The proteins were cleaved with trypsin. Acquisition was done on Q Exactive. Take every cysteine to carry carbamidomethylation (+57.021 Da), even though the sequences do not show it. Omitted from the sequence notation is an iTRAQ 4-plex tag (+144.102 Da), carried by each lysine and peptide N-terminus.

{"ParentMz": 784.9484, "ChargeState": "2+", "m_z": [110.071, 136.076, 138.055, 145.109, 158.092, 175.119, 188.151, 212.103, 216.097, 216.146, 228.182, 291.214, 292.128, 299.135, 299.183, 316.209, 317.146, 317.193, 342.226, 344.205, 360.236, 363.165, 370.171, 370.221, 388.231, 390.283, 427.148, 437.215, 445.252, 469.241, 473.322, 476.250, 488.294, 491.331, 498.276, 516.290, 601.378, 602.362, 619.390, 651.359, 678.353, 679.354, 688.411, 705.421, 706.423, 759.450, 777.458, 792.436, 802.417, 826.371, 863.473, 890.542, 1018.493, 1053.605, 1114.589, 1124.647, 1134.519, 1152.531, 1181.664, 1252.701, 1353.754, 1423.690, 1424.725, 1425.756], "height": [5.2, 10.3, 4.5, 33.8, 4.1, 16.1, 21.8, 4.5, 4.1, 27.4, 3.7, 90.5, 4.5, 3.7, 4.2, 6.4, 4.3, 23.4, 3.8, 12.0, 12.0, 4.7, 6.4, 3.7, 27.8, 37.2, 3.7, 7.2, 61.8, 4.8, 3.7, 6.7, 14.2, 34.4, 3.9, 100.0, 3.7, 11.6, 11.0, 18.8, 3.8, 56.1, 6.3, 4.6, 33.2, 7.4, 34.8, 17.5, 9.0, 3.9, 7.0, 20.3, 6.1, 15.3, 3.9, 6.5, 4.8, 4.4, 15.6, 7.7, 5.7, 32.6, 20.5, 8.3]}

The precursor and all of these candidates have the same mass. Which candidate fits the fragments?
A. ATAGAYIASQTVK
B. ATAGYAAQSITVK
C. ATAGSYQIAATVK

A, namely ATAGAYIASQTVK.

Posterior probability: 99%
Peak identities:
291.214 y1
390.283 y2
491.331 y3
619.390 y4
706.423 y5
777.458 y6
890.542 y7
1053.605 y8
1124.647 y9
1181.664 y10
1252.701 y11
1353.754 y12
216.146 b1
317.193 b2
388.231 b3
445.252 b4
516.290 b5
679.354 b6
792.436 b7
863.473 b8
473.322 y3-H2O
601.378 y4-H2O
602.362 y4-NH3
688.411 y5-H2O
759.450 y6-H2O
299.183 b2-H2O
370.221 b3-H2O
498.276 b5-H2O
188.151 a1
360.236 a3
488.294 a5
651.359 a6
216.097 int SQ
292.128 int GAY
299.135 int SQT-H2O
317.146 int SQT
363.165 int AGAY
136.076 immonium Y
145.109 cleaved tag